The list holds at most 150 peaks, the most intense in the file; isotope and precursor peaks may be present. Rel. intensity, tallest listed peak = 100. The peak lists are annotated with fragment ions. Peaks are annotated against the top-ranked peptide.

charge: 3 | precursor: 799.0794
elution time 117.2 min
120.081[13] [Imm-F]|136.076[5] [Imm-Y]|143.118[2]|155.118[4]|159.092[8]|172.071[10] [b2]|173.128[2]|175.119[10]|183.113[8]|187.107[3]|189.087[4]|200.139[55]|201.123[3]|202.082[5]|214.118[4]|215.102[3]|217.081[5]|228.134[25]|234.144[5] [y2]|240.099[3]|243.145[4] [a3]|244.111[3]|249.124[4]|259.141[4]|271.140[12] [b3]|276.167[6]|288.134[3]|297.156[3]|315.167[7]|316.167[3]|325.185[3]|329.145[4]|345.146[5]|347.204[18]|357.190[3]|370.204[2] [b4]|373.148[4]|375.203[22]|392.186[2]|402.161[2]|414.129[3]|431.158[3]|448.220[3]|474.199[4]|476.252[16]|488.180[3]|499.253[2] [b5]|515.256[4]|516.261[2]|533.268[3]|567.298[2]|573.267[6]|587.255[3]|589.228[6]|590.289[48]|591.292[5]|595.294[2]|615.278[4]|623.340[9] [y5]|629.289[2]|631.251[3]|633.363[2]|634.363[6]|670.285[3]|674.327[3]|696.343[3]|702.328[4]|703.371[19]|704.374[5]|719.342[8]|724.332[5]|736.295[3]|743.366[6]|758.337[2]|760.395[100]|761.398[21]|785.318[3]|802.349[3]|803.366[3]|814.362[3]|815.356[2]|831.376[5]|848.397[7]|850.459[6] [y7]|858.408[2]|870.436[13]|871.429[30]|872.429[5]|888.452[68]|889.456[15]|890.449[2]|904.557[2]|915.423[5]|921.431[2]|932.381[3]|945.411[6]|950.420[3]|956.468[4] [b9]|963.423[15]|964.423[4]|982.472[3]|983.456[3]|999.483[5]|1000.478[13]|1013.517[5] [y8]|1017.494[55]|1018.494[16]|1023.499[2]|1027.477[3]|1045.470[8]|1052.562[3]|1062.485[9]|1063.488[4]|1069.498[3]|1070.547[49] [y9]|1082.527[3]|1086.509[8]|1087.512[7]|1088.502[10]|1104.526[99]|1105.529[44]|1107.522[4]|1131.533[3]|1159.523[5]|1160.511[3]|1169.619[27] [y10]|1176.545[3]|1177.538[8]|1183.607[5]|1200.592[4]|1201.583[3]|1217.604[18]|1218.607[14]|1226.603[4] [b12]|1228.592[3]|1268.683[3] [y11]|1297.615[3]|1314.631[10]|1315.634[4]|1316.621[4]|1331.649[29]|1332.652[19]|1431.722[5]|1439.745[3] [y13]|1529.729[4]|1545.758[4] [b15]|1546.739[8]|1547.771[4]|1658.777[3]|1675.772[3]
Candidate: GNVVEITNEGNVVGYNIFEISK - 0.90
Modified residues: none; Formula: C106H167N27O36; Explained intensity: 12%; Precursor neutral mass: 2394.216 Da; Order taken from the database: G1-N2, I6-E9, G10-N11, N16-I17, F18-I20, S21-K22
Further peaks fit a co-eluting peptide: NLFTGWEDVNLSEQGINEATR, charge 3, m/z 798.39; its peaks: y1 (175.119), b2 (228.134), y2 (276.167), y3 (347.204), b3 (375.203), b4 (476.252), b5 (533.268), y5 (590.289), y6 (703.371), y7 (760.395), b7 (848.397), y8 (888.452), b8 (963.423), y9 (1017.494), b9 (1062.485), y10 (1104.526), y11 (1217.604), y12 (1331.649)

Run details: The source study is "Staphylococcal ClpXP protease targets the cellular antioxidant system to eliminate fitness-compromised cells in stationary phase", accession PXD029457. Derived from Staphylococcus aureus. Proteolysis: trypsin. Which instrument? Orbitrap Fusion Lumos.